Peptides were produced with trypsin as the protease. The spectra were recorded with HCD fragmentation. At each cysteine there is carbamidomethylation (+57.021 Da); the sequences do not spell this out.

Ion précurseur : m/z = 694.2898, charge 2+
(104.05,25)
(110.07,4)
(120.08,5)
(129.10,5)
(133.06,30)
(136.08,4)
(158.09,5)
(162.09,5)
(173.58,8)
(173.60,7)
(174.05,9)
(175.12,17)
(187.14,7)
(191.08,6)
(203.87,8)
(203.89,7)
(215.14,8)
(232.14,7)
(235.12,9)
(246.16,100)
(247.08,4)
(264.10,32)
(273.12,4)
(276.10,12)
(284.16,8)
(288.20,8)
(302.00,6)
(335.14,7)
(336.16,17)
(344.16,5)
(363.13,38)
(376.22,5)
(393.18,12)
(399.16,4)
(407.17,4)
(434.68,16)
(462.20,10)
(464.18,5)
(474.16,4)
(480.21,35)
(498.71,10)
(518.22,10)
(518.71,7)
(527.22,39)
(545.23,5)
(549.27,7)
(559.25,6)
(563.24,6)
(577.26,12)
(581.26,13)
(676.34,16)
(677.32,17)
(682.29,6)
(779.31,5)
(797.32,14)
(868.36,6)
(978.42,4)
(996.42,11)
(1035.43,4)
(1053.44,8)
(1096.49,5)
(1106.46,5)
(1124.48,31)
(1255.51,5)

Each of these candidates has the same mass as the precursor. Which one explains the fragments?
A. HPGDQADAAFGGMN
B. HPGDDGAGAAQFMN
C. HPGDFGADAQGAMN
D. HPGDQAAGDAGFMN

Answer: C
Per candidate, the matched b and y ions number 6 for A, 6 for B, 16 for C and 6 for D.

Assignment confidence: 0.99
Fragment ions: imm. M at 104.05, imm. H at 110.07, imm. F at 120.08, y1 at 133.06, b2 at 235.12, y2-17 at 247.08, y2 at 264.10, y3 at 335.14, b8(2+) at 399.16, b4 at 407.17, b9(2+) at 434.68, b10(2+) at 498.71, b11-18(2+) at 518.22, b11-17(2+) at 518.71, b11(2+) at 527.22, b7 at 682.29, b8-18 at 779.31, b8 at 797.32, b9 at 868.36, b10-18 at 978.42, b10 at 996.42, b11-18 at 1035.43, b11 at 1053.44, b12-18 at 1106.46, b12 at 1124.48, b13 at 1255.51